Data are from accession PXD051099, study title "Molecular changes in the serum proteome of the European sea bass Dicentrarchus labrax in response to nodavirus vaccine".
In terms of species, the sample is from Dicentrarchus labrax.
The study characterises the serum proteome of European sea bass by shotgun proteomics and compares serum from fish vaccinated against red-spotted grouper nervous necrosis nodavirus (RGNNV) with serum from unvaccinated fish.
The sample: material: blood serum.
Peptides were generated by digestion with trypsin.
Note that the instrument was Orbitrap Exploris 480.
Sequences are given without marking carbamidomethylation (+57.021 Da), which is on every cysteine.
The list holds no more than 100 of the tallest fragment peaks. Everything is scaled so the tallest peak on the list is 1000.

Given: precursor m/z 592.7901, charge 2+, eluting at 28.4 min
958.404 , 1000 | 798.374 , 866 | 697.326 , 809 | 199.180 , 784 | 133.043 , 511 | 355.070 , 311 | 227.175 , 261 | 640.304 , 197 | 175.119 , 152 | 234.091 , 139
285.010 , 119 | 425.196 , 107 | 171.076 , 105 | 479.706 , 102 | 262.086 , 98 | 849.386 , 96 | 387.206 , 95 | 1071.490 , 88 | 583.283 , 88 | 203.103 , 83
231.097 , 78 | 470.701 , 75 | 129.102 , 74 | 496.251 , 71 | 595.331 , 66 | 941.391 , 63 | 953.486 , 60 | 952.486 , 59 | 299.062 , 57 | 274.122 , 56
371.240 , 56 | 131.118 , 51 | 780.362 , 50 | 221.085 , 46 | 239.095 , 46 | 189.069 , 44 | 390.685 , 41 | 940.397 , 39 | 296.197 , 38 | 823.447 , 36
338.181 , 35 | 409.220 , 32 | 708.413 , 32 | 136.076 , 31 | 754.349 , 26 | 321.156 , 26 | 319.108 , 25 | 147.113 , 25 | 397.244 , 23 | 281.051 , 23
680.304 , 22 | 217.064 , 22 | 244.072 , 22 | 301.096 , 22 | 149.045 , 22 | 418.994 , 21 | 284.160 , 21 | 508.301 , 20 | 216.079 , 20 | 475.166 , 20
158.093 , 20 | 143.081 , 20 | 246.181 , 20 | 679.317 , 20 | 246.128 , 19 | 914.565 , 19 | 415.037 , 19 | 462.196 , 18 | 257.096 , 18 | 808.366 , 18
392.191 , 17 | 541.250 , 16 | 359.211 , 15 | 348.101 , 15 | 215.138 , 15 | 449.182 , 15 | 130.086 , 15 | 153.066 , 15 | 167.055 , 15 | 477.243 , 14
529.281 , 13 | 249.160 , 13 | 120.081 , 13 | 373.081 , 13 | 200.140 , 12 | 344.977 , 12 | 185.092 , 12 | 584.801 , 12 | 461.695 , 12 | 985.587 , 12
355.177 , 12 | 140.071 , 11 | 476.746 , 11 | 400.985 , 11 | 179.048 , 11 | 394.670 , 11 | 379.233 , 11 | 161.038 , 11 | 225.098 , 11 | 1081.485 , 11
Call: LLCTGGSSAYR
Confidence: high, 99%
Other possibilities: -
Mods: only the fixed ones; Calculated mass: 1183.5656 Da; Matched intensity: 71%; Bond coverage: 10 of 10; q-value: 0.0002; Protein: C3/C5 convertase (si:ch1073-280e3.1, A0A8C4IF69); Taxon: Dicentrarchus labrax; Measured neutral mass: 1183.566 Da; Residues whose order the peaks leave open: none
Annotation: 133.043 immonium C(cam), 136.076 immonium Y, 158.093 y1-NH3+, 175.119 y1+, 199.180 a2+, 227.175 b2+, 234.091 internal CT-CO, 246.128 internal LC-CO, 262.086 internal CT, 274.122 internal LC, 301.096 internal CTG-H2O, 319.108 internal CTG, 321.156 y2-NH3+, 338.181 y2+, 359.211 a3+, 387.206 b3+, 390.685 y8-H2O++, 392.191 y3-NH3+, 409.220 y3+, 470.701 y9-H2O++, 479.706 y9++, 496.251 y4+, 583.283 y5+, 640.304 y6+, 679.317 y7-H2O+, 680.304 y7-NH3+, 697.326 y7+, 780.362 y8-H2O+, 798.374 y8+, 940.397 y9-H2O+, 958.404 y9+, 1071.490 y10+